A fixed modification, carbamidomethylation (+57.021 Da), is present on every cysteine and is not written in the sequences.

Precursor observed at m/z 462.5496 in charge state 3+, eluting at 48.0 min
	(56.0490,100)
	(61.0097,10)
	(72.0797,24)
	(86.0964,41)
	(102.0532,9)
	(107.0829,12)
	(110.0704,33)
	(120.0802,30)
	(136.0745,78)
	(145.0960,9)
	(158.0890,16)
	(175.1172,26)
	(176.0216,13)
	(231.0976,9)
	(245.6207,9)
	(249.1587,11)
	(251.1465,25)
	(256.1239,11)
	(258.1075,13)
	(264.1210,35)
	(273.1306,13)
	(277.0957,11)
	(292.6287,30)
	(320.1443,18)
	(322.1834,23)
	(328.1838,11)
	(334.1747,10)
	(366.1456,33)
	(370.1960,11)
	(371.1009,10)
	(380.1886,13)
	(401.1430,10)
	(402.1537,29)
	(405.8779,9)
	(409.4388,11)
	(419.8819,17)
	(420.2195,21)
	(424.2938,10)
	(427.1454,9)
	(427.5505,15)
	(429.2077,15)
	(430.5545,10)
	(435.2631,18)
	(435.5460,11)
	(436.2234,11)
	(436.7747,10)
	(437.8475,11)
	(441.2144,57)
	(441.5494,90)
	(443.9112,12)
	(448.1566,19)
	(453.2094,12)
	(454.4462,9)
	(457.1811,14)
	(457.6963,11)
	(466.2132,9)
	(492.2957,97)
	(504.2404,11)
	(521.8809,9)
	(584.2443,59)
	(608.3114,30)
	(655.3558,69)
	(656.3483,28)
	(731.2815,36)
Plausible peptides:
- HIEM[Oxidation]GM[Oxidation]YGIFR (confidence 99%)
PTMs: oxidation on M4 and oxidation on M6
Molecular formula: C61H92N16O17S2
Calculated monoisotopic mass: 1384.6268 Da
Mass error: +0.1 ppm
From protein: Membrane protein (aniA, I3R6M2)
Protein positions: 194-204
Taxon: Haloferax mediterranei
Stretches of unproven order: H1-I2
Fragment annotation: 86.0964 = L/I immonium, 102.0532 = E immonium, 110.0704 = H immonium, 120.0802 = F immonium, 136.0745 = Y immonium, 175.1172 = y1, 251.1465 = b2, 264.1210 = b4^2, 292.6287 = b5^2, 322.1834 = y2, 328.1838 = y5^2, 334.1747 = internal-YGI, 366.1456 = b6^2, 380.1886 = b3, 435.2631 = y3, 441.2144 = p-64^3, 441.5494 = p-64^3 isotope, 492.2957 = y4, 584.2443 = b5, 655.3558 = y5, 731.2815 = b6

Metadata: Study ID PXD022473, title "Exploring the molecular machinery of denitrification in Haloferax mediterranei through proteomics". The sample comes from Haloferax mediterranei ATCC 33500. Sample conditions: strain: R-4 (ATCC 33500); material: membrane fraction (detergent micelles); genotype: wild type; treatment: anaerobic with 50 mM nitrate (denitrifying); time: 6 days anaerobic incubation; medium: 20% salt water with 0.5% yeast extract; extract: Triton X-100 solubilised membrane proteins; method: reversed-phase peptide LC, positive ESI QTOF, Auto MS/MS. Proteins were digested with trypsin. Fragmentation used: CID.